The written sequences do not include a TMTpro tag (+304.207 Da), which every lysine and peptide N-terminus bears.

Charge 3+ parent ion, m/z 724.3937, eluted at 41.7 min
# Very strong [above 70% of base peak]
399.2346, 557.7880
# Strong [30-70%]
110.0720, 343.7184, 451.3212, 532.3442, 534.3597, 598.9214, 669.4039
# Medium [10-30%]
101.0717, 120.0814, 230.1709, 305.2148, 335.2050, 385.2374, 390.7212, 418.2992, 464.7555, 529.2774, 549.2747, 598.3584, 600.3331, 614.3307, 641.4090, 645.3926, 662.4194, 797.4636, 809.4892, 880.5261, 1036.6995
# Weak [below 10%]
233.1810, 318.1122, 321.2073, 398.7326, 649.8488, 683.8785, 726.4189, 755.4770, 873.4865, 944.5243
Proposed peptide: LNHQMEGLAFQM(+15.99)K (99%)
Precursor error: +3.2 ppm
Intensity explained: 79%
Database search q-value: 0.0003
Source protein: Apolipoprotein A-IV (Apoa4, P06728)
Position in protein: 234-246
Organism: Mus musculus
Neutral mass: 2170.159 Da
What each peak is: 451.32 (y1), 598.36 (y2), 726.42 (y3), 873.49 (y4), 944.52 (y5), 418.30 (b1), 532.34 (b2), 669.40 (b3), 335.21 (b3^2), 797.46 (b4), 399.23 (b4^2), 464.76 (b5^2), 529.28 (b6^2), 557.79 (b7^2), 614.33 (b8^2), 649.85 (b9^2), 534.36 (y2-CH4SO), 662.42 (y3-CH4SO), 809.49 (y4-CH4SO), 880.53 (y5-CH4SO), 390.72 (b4-NH3^2), 549.27 (b7-NH3^2), 641.41 (a3), 318.11 (int MEG), 101.07 (imm Q), 110.07 (imm H), 120.08 (imm F), 305.21 (tag ion)

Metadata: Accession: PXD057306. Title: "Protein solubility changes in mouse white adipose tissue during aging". In terms of species, the sample is from Mus musculus. Experimental condition: run type: fraction series; material: white adipose tissue; fraction: basic pH reverse phase fraction 40. The protease used was trypsin. Mass spectrometer: Q Exactive HF. Fragmentation method: HCD.